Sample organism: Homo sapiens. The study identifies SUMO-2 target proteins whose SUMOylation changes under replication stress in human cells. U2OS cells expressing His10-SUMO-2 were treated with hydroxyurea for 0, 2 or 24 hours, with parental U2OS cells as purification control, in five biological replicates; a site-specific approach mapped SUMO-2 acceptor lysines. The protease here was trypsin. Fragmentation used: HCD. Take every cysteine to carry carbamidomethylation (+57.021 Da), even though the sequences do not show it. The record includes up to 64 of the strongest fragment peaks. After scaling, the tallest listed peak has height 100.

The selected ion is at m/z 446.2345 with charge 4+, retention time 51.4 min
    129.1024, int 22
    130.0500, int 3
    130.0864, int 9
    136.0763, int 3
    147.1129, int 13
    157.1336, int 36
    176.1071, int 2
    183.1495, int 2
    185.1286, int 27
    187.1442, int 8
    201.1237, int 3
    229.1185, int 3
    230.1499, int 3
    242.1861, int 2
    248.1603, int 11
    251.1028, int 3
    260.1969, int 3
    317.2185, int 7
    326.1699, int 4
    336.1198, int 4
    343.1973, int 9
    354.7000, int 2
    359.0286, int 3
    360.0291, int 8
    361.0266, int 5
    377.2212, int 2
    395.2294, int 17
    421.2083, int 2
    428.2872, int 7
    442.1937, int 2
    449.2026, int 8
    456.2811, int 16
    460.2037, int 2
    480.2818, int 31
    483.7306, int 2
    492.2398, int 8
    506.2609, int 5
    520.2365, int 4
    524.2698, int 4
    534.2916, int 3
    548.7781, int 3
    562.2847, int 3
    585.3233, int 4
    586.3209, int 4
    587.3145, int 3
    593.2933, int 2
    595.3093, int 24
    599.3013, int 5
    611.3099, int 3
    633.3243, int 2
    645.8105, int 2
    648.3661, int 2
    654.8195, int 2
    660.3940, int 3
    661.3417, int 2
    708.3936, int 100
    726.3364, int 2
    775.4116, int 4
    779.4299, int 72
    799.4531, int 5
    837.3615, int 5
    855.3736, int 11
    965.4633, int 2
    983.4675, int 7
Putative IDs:
1. KVDLETLKEDSEFTK - 0.99
PTMs: none | Molecular formula: C78H128N18O29 | Calculated mass: 1780.9095 Da | Precursor error: -0.3 ppm | Residues whose order the peaks leave open: K1-D3
Assignments:
- 129.10: y1-H2O
- 130.09: y1-NH3
- 147.11: y1
- 230.15: y2-H2O
- 248.16: y2
- 326.17: b3-NH3
- 343.20: b3
- 377.22: y3-H2O
- 395.23: y3
- 428.29: a4
- 456.28: b4
- 460.20: KEDS internal
- 483.73: y8-NH3++
- 492.24: y8++
- 506.26: y4-H2O
- 524.27: y4
- 548.78: y9++
- 585.32: b5
- 586.32: b10++
- 593.29: y5-H2O
- 599.30: y10++
- 611.31: y5
- 654.82: y11-H2O++
- 726.34: y6
- 799.45: b7
- 837.36: y7-H2O
- 855.37: y7
- 965.46: y8-H2O
- 983.47: y8